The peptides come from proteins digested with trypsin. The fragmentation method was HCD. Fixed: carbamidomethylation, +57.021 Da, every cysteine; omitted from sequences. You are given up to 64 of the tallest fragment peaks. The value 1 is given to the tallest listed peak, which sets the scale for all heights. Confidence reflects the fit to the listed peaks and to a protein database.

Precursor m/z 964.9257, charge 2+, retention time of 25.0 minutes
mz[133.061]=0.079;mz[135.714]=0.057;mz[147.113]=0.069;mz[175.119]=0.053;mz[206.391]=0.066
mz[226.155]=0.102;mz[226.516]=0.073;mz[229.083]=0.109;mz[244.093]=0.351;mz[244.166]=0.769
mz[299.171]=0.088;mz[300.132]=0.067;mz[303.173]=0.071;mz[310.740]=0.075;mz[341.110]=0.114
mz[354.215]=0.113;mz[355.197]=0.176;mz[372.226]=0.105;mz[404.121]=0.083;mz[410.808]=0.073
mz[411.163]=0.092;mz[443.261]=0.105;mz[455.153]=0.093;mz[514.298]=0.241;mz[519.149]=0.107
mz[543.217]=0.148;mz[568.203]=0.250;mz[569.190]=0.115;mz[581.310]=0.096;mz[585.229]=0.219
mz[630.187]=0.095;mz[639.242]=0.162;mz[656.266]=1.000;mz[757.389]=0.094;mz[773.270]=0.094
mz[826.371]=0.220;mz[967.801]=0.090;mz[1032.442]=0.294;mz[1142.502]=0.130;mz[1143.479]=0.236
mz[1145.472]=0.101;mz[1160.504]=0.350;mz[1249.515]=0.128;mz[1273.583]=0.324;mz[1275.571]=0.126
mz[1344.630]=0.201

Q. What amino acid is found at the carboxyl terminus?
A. That is lysine (K).

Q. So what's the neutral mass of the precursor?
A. 1927.837 Da [(m/z − 1.00728) × 2].

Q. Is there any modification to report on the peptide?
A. Reportable modification: yes; acetylation on the N-terminus.

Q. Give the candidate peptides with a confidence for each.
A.
1. [Acetyl]-ADQNNAIQCDQDAAQPK, 0.99

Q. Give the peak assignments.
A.
  147.113 y1
  244.166 y2
  372.226 y3
  443.261 y4
  514.298 y5
  757.389 y7
  1032.442 y9
  1160.504 y10
  1273.583 y11
  1344.630 y12
  229.083 b2
  585.229 b5
  656.266 b6
  226.155 y2-H2O
  354.215 y3-H2O
  355.197 y3-NH3
  1142.502 y10-H2O
  1143.479 y10-NH3
  568.203 b5-NH3
  639.242 b6-NH3
  244.093 int. DQ
  299.171 int. NAI
  300.132 int. NNA
  519.149 int. CDQD

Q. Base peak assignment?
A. The peak at m/z 656.266 comes from b6, that is, the first 6 residues (ADQNNA), charge 1+.